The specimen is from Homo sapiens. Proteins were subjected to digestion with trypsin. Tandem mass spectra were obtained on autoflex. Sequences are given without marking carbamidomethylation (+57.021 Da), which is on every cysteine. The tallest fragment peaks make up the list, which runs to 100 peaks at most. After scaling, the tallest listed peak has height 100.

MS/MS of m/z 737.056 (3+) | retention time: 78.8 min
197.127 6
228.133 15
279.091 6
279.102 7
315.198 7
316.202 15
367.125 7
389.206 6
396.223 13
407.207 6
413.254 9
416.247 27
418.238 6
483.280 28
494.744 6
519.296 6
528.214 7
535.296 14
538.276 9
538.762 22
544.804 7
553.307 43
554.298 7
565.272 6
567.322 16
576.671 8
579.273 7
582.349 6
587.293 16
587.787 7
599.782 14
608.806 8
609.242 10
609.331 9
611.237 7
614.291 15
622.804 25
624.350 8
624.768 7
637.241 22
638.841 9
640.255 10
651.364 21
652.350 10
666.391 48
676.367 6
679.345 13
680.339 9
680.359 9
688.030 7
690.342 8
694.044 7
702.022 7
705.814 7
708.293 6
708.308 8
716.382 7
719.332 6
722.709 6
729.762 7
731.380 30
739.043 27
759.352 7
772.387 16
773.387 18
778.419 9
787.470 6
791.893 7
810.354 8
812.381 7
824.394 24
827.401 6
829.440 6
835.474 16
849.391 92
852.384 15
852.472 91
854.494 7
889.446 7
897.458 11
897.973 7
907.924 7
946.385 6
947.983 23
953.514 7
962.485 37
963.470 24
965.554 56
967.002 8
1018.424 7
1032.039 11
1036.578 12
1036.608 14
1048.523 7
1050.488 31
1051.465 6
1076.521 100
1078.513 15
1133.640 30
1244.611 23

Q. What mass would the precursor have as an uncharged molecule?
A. 2208.146 Da [(m/z − 1.00728) × 3].

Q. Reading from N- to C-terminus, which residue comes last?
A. K, that is, lysine.

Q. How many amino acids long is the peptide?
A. It contains 19 residues.

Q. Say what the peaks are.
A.
y3 +PAK: 315.198
y4 +T: 416.247
y5 +H: 553.307
y6 +I: 666.391
y7 +W: 852.472
y8 +I: 965.554
y8++: 483.280
y9 +A: 1036.608
y10 +P: 1133.640
y10++: 567.322
y11++ +N: 624.350
b5: 637.241
b7 +VL: 849.391
b8 +L: 962.485
b9 +N: 1076.521
b9++: 538.762
b10++ +P: 587.293
b11 +A: 1244.611
b11++: 622.804
b12++ +I: 679.345
b13++ +W: 772.387
b15++ +IH: 897.458
b16++ +T: 947.983
b18++ +PA: 1032.039
y5-H2O: 535.296
b11-NH3++: 614.291
a2: 197.127
a5: 609.242
a9: 1048.523
prec-NH3+++: 731.380
int(LN): 228.133
int(LNPA): 396.223
int(IWI): 413.254
int(WIHT): 538.276

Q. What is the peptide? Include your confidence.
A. (-17.03)-QLCDHVLLNPAIWIHTPAK
Probability: 0.99

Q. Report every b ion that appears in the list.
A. b5, b7, b8, b9, b10, b11, b12, b13, b15, b16 and b18.

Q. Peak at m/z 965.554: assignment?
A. m/z 965.554 is due to y8, that is, the last 8 residues (IWIHTPAK), charge 1+.

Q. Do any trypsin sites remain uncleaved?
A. Count: 0.

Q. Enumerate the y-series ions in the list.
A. y3, y4, y5, y6, y7, y8, y9, y10 and y11.